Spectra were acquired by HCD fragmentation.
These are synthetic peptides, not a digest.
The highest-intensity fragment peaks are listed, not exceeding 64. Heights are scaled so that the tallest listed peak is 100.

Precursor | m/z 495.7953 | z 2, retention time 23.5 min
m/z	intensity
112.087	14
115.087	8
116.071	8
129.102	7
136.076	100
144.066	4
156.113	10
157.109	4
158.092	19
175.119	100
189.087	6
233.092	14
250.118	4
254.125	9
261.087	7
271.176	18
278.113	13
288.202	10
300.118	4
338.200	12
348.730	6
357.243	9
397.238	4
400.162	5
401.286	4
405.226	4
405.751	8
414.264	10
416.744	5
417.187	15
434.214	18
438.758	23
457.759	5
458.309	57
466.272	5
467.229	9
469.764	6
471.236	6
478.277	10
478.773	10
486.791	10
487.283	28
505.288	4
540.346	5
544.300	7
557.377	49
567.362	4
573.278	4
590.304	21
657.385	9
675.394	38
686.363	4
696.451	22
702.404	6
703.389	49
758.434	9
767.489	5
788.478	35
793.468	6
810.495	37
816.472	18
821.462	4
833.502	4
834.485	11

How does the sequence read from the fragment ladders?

The precursor appears at m/z 495.7953 with charge 2+; its neutral mass is 989.576 Da.

Reading the y ions from the C-terminus, with water plus a proton (19.018) as the start:
y1 175.119: +156.101 = R
y2 288.202: +113.083 = L/I
y3 401.286: +113.084 = L/I
y4 458.309: +57.023 = G
y5 557.377: +99.068 = V
From: last y ion; to: whole peptide (MH+); difference: 433.21 = residues not identified by this step

Take a proton (1.007) as the start and read the b series from the N-terminus:
b2 278.113: +277.106 = a gap, perhaps N + Y
b3 434.214: +156.101 = R
b ion 590.304: +156.090 = a gap, perhaps R, or G + V
b ion 703.389: +113.085 = L/I
b ion 816.472: +113.083 = L/I
How far from the last b ion to MH+ minus water? 156.10 = R

Putting the steps together: (277.106 Da)RVGLLR. This is not a full sequence. Any L could be I.

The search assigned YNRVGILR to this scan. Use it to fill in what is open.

YN weighs 277.106, for the gap of 277.106.
The whole peptide comes to 989.577 Da, against 989.576 measured.

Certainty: 99%
Fragment ions: 112.087 R-NH3 immonium, 136.076 Y immonium, 157.109 y1-H2O, 158.092 y1-NH3, 175.119 y1, 250.118 a2, 261.087 b2-NH3, 271.176 y2-NH3, 278.113 b2, 288.202 y2, 348.730 y6-NH3++, 357.243 y6++, 401.286 y3, 405.751 y7-NH3++, 414.264 y7++, 417.187 b3-NH3, 434.214 b3, 458.309 y4, 486.791 p-H2O++, 487.283 p-NH3++, 540.346 y5-NH3, 557.377 y5, 573.278 b5-NH3, 590.304 b5, 675.394 a6, 686.363 b6-NH3, 696.451 y6-NH3, 703.389 b6, 788.478 a7, 810.495 y7-NH3, 816.472 b7